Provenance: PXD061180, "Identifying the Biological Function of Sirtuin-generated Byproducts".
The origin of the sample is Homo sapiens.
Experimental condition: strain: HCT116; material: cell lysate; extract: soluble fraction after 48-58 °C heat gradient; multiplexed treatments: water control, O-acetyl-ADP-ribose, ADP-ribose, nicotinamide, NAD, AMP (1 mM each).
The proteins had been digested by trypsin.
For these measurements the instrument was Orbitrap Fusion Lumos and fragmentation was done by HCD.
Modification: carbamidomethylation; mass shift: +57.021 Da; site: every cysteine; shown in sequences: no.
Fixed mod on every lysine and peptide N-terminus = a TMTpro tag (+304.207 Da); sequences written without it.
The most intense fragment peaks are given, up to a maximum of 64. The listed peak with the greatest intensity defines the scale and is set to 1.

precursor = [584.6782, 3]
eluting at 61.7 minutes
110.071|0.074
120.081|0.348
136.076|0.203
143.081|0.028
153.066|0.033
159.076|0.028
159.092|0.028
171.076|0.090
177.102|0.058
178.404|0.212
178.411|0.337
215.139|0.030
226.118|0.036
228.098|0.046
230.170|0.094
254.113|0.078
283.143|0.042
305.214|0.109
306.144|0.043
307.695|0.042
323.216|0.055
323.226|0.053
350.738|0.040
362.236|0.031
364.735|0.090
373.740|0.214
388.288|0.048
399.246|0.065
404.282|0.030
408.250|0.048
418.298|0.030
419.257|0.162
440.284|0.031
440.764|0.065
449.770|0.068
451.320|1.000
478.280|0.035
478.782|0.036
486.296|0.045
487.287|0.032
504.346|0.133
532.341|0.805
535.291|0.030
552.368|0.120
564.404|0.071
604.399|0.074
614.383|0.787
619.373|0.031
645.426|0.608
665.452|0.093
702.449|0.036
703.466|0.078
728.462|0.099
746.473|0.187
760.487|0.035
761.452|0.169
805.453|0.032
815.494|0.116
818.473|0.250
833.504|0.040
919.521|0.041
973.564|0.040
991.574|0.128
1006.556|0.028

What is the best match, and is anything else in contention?
GGILTSTGFYK (confidence 99%)

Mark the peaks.
y1: 451.320
y2: 614.383
y2++: 307.695
y3: 761.452
y4: 818.473
y5: 919.521
y6: 1006.556
b1: 362.236
b2: 419.257
b3: 532.341
b4: 645.426
b5: 746.473
b6: 833.504
b8: 991.574
b5-H2O: 728.462
b6-H2O: 815.494
b8-H2O: 973.564
a3: 504.346
int(TG): 159.076
int(LT): 215.139
int(TGF): 306.144
immonium F: 120.081
immonium Y: 136.076
whole tag: 305.214

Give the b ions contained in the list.
b1, b2, b3, b4, b5, b6 and b8.

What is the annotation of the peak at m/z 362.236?
m/z 362.236: b1, the first residue (G), charge 1+.